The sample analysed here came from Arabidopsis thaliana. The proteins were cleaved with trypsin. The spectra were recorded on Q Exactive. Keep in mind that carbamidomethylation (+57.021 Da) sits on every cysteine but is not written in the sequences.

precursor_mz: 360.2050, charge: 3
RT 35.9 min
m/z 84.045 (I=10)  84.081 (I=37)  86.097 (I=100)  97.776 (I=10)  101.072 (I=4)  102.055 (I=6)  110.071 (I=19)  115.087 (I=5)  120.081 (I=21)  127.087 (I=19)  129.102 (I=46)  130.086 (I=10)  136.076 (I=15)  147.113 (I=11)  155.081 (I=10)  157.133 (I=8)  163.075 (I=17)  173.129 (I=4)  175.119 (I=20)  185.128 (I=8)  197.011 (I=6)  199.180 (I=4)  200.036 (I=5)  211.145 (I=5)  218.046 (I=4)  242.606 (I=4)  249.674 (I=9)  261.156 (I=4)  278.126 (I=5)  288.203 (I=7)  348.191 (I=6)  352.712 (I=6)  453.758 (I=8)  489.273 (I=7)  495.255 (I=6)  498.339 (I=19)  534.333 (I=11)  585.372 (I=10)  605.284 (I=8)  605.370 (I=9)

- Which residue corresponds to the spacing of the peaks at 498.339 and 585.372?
  gap=87.033; residue=serine (S); residue mass=87.032

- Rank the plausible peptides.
  GPTTHSPLIR
Match probability: 0.98

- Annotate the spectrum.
  y1 175.12
y2 288.20
y4 498.34
y4++ 249.67
y5 585.37
b2 155.08
y6-H2O++ 352.71
y8-H2O++ 453.76
a2 127.09
internal-PL 211.15
immonium L/I 86.10
immonium H 110.07